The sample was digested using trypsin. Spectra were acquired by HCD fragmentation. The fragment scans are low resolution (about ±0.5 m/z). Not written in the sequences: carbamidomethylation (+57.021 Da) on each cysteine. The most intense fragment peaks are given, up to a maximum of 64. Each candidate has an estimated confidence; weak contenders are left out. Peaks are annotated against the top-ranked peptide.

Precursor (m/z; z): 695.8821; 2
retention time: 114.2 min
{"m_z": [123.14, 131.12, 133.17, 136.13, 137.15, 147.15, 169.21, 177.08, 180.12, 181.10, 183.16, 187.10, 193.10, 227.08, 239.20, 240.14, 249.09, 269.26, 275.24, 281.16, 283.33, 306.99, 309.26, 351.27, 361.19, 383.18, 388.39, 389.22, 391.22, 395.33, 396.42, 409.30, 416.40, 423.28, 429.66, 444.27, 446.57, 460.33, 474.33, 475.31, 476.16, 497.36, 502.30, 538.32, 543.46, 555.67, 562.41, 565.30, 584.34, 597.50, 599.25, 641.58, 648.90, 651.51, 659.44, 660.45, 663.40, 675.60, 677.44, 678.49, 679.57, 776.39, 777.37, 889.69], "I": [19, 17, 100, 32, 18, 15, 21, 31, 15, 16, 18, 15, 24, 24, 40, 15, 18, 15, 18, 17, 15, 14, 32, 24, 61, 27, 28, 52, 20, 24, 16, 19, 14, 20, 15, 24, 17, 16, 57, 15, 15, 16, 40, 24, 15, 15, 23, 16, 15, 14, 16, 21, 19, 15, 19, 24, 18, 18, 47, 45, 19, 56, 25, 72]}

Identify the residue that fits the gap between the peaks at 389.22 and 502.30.
With a residue mass of 113.08, leucine or isoleucine (L/I) matches the gap of 113.08.

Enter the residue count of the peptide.
Length: 14 residues.

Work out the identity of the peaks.
136.13	imm. Y
147.15	y1
169.21	b2
275.24	y3
361.19	a4
388.39	y4
389.22	b4
474.33	a5
502.30	b5
562.41	y6
597.50	b6-H2O
675.60	y7
776.39	y8
777.37	y8+i
889.69	y9

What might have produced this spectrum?
(-17.03)-QGGYILTLSSLAGK (very strong)

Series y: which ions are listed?
y1, y3, y4, y6, y7, y8 and y9.